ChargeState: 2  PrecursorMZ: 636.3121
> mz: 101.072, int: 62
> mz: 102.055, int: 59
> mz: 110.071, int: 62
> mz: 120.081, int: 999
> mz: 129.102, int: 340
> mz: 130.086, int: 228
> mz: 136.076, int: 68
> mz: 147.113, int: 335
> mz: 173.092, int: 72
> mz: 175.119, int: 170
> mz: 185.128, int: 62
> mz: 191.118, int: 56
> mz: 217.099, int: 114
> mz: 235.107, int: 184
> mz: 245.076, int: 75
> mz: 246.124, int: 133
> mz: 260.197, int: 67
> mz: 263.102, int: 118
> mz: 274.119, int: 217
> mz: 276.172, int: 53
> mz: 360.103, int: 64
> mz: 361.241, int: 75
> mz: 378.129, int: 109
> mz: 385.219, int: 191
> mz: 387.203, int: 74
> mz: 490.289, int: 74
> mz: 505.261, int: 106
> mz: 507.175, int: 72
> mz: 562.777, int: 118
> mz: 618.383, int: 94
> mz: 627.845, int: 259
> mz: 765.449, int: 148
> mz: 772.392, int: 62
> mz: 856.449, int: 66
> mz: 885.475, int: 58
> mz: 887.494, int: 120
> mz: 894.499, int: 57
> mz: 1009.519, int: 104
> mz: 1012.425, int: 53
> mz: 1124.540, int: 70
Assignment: FDDEFKETIK - near certain
Mods: none
Chemical formula: C58H86N12O20
Theoretical neutral mass: 1270.6081 Da
Bond coverage: 9 of 9
Neutral mass: 1270.610 Da
Order taken from the database: none
Labelled peaks:
> mz: 101.072, int: 62 [?]
> mz: 102.055, int: 59 [imm(E)]
> mz: 110.071, int: 62 [?]
> mz: 120.081, int: 999 [imm(F)]
> mz: 129.102, int: 340 [y1-18]
> mz: 130.086, int: 228 [y1-17]
> mz: 136.076, int: 68 [?]
> mz: 147.113, int: 335 [y1]
> mz: 173.092, int: 72 [?]
> mz: 175.119, int: 170 [?]
> mz: 185.128, int: 62 [?]
> mz: 191.118, int: 56 [?]
> mz: 217.099, int: 114 [?]
> mz: 235.107, int: 184 [a2]
> mz: 245.076, int: 75 [int(DE)]
> mz: 246.124, int: 133 [?]
> mz: 260.197, int: 67 [y2]
> mz: 263.102, int: 118 [b2]
> mz: 274.119, int: 217 [?]
> mz: 276.172, int: 53 [int(FK)]
> mz: 360.103, int: 64 [int(DDE)]
> mz: 361.241, int: 75 [y3]
> mz: 378.129, int: 109 [b3]
> mz: 385.219, int: 191 [?]
> mz: 387.203, int: 74 [?]
> mz: 490.289, int: 74 [y4]
> mz: 505.261, int: 106 [y8^2]
> mz: 507.175, int: 72 [b4]
> mz: 562.777, int: 118 [y9^2]
> mz: 618.383, int: 94 [y5]
> mz: 627.845, int: 259 [?]
> mz: 765.449, int: 148 [y6]
> mz: 772.392, int: 62 [?]
> mz: 856.449, int: 66 [?]
> mz: 885.475, int: 58 [?]
> mz: 887.494, int: 120 [?]
> mz: 894.499, int: 57 [y7]
> mz: 1009.519, int: 104 [y8]
> mz: 1012.425, int: 53 [b8]
> mz: 1124.540, int: 70 [y9]

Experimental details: Sample source (organism): Drosophila melanogaster. Digestion enzyme: trypsin. Run on Q Exactive, fragmented with HCD.